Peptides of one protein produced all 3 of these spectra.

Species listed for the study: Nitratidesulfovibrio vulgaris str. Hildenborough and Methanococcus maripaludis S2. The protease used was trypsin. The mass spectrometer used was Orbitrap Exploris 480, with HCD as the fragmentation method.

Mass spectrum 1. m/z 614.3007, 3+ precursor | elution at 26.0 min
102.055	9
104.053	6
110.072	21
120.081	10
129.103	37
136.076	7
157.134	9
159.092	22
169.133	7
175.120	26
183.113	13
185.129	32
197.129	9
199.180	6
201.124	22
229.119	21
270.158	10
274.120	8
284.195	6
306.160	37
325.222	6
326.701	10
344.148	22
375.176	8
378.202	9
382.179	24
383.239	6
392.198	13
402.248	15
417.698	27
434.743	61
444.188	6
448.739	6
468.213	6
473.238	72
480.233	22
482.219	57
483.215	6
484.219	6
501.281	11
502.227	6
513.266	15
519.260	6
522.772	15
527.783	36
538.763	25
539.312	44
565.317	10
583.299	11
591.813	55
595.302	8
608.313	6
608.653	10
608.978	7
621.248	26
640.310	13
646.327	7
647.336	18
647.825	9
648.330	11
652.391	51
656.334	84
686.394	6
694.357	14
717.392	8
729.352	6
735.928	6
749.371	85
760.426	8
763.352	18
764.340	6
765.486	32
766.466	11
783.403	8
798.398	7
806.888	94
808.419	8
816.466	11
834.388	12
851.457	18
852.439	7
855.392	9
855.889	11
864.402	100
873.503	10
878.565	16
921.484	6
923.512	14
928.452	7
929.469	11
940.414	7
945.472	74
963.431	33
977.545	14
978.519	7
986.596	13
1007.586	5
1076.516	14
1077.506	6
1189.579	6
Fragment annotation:
immonium E	102.055
immonium W	159.092
y1	175.120
a2	201.124
b2	229.119
b3	344.148
y8++	434.743
int. WEQ	444.188
y5	501.281
y9++	527.783
y10-NH3++	583.299
y10++	591.813
y11-NH3++	647.825
y11-NH3++ isotope	648.330
y11++	656.334
y12++	749.371
y13++	806.888
y8-NH3	851.457
y14-H2O++	855.392
y14-NH3++	855.889
y14++	864.402
ID: LDDWEQWPNRPASAR (99%)

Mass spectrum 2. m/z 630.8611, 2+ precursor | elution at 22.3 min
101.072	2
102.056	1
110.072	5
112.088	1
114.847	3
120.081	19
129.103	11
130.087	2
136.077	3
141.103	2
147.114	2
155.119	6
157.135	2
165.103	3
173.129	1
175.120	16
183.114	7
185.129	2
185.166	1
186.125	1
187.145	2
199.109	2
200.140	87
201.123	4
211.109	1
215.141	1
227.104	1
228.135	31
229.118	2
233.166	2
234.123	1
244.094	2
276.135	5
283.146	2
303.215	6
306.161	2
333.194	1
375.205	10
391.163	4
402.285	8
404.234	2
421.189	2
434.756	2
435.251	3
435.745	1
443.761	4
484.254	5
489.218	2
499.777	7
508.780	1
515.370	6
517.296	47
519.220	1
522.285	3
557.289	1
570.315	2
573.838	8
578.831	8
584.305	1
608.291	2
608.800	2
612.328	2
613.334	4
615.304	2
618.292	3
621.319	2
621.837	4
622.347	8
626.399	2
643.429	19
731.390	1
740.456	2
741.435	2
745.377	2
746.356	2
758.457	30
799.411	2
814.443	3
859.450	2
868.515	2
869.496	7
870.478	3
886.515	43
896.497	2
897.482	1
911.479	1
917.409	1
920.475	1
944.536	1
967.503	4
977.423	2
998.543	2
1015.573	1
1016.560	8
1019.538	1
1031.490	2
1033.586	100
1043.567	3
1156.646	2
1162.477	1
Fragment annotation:
immonium Q	101.072
immonium R-NH3	112.088
immonium F	120.081
y1	175.120
a2	200.140
b2-NH3	211.109
b2	228.135
int. QD	244.094
int. FQ	276.135
y2	303.215
b3	375.205
int. FQD	391.163
y3	402.285
y7-H2O++	434.756
y7-NH3++	435.251
y7++	443.761
y8-NH3++	508.780
y4	515.370
y8++	517.296
int. FQDQ	519.220
y9++	573.838
b5	618.292
precursor-NH3++	622.347
y5-NH3	626.399
y5	643.429
y6-NH3	741.435
b6	746.356
y6	758.457
y7-NH3	869.496
y7	886.515
y8-H2O	1015.573
y8-NH3	1016.560
y8	1033.586
ID: NIFQDQIVKR (99%)

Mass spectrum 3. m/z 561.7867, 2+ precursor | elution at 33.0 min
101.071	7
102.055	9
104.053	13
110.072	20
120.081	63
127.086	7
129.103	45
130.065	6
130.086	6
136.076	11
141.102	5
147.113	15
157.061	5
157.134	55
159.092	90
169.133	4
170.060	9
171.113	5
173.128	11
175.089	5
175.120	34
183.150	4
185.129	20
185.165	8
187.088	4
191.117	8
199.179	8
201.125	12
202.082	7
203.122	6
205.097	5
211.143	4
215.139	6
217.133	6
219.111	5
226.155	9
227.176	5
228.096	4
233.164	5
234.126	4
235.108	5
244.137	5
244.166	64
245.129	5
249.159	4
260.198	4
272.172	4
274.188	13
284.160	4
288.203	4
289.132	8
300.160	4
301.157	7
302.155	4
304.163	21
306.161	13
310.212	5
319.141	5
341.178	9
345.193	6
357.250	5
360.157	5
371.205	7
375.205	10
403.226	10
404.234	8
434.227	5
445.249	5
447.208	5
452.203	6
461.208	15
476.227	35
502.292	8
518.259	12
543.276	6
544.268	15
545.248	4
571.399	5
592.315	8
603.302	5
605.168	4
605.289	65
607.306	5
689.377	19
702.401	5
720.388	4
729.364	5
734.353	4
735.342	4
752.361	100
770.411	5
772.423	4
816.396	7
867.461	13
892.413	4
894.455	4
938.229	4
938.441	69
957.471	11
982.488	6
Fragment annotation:
immonium E	102.055
immonium F	120.081
a2	157.134
immonium W	159.092
y1	175.120
b2	185.129
int. FS	235.108
y2	274.188
b3	371.205
y7-NH3++	461.208
y4	518.259
y5	605.289
y6-H2O	734.353
y6	752.361
y7	938.441
ID: ALWFSDEVR (99%)

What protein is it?
Dolichyl-phosphate-mannose-protein mannosyltransferase family protein (DVU_1214, Q72CR9, Nitratidesulfovibrio vulgaris).

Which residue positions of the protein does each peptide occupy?
ALWFSDEVR (33-41), NIFQDQIVKR (243-252), LDDWEQWPNRPASAR (522-536).

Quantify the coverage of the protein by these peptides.
They cover 34 of 667 residues (5%).